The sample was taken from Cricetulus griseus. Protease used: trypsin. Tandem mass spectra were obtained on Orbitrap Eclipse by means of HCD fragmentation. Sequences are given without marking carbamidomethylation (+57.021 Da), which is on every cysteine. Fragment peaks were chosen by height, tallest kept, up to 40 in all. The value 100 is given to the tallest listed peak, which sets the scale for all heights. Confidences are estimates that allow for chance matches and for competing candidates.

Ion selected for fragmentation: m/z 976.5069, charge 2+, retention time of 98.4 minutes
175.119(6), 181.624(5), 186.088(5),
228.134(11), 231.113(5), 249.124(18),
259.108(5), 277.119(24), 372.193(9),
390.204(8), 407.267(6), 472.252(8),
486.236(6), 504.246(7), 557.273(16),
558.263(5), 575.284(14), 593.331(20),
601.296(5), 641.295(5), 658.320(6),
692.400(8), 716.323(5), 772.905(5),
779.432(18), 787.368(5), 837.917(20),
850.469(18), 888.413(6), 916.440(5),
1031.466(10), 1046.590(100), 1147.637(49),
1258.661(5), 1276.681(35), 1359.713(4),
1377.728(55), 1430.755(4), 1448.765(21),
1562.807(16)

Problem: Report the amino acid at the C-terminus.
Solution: K, that is, lysine.

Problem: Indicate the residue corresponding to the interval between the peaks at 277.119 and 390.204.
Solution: A gap of 113.085 fits leucine or isoleucine (L/I), residue mass 113.084.

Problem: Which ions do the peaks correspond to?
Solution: y3 at 407.267, y5 at 593.331, y6 at 692.400, y7 at 779.432, y8 at 850.469, y10 at 1046.590, y11 at 1147.637, y12 at 1276.681, y13 at 1377.728, y14 at 1448.765, y15 at 1562.807, b2 at 277.119, b3 at 390.204, b4 at 504.246, b5 at 575.284, y12-H2O at 1258.661, y13-H2O at 1359.713, y14-H2O at 1430.755, y15-H2O^2+ at 772.905, b2-H2O at 259.108, b3-H2O at 372.193, b4-H2O at 486.236, b5-H2O at 557.273, b5-NH3 at 558.263, b6-H2O at 658.320, b7-H2O at 787.368, b8-H2O at 888.413, a2 at 249.124, int(NA) at 186.088, int(LN) at 228.134

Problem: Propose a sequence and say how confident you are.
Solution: {"EFLNATETPVASVGEFLK": 0.99}

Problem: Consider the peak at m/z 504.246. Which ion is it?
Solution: The peak at m/z 504.246 comes from b4, that is, the first 4 residues (EFLN), charge 1+.

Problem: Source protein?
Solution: Peroxisomal N(1)-acetyl-spermine/spermidine oxidase (Paox, A0A9J7FTU9), residues 135 to 152; it is shared, with other genes numbering 2.